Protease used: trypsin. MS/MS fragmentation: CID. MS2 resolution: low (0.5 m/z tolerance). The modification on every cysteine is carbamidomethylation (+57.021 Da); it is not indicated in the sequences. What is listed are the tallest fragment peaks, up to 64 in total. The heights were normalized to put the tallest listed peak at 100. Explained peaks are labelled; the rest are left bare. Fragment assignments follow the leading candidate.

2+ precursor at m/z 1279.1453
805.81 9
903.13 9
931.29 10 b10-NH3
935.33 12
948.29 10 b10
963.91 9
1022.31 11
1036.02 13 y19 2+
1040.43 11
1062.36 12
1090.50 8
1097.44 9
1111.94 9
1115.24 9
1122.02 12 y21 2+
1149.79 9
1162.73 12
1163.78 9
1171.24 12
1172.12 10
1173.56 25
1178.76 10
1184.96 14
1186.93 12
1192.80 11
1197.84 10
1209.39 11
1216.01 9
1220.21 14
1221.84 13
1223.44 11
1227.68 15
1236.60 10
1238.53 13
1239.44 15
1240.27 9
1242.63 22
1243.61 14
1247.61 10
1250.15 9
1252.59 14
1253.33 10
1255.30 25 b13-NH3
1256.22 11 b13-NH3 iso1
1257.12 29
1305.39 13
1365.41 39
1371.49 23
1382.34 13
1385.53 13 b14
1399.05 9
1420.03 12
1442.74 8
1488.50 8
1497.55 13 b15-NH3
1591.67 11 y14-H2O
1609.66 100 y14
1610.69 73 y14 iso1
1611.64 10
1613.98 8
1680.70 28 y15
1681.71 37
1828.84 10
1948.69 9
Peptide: TNVGDEGGFAPNILENNEALELLK [50%]